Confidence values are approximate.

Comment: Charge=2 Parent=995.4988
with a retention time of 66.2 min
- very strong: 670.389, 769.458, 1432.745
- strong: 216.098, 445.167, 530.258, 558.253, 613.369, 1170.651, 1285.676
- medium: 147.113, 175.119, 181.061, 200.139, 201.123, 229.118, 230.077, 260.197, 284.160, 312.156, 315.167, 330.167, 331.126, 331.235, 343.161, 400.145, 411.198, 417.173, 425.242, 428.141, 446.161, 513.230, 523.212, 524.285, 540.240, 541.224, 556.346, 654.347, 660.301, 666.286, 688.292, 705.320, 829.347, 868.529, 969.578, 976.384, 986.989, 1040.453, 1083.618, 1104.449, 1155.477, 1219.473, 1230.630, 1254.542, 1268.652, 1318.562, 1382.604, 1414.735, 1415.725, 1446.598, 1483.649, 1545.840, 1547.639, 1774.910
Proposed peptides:
#1 SQDNIFDSNTVVGGPQAIK	0.99
Molecular formula: C85H136N24O31
Theoretical neutral mass: 1988.9803 Da
Error: +1.4 ppm
Matched intensity: 74%
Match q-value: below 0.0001
Protein: Mannuronan C-5-epimerase (MEP2, D8LD45)
Species: Ectocarpus siliculosus
Order not fixed by the main ion series: S1-Q2, P15-Q16
Ion assignments: 147.113 is y1; 260.197 is y2; 331.235 is y3; 556.346 is y5; 613.369 is y6; 670.389 is y7; 769.458 is y8; 868.529 is y9; 969.578 is y10; 1083.618 is y11; 1170.651 is y12; 1285.676 is y13; 1432.745 is y14; 1545.840 is y15; 1774.910 is y17; 216.098 is b2; 331.126 is b3; 445.167 is b4; 558.253 is b5; 705.320 is b6; 1268.652 is y13-NH3; 1414.735 is y14-H2O; 1415.725 is y14-NH3; 428.141 is b4-NH3; 540.240 is b5-H2O; 541.224 is b5-NH3; 688.292 is b6-NH3; 417.173 is a4; 530.258 is a5; 986.989 is prec-NH3^2+; 201.123 is int TV; 230.077 is int DN; 315.167 is int NTV; 343.161 is int DNI
Probable co-eluting peptide: DLTLTGAVDQM(ox)YSEM(ox)AGR, 2+, precursor 995.45. Ions: 175.119 is y1; 229.118 is b2; 330.167 is b3; 666.286 is y6; 829.347 is y7; 976.384 is y8; 1104.449 is y9; 1219.473 is y10; 1446.598 is y13; 1547.639 is y14

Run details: Material from Ectocarpus siliculosus was analysed. Digestion was done with trypsin. For these measurements the instrument was Q Exactive HF-X and fragmentation was done by HCD.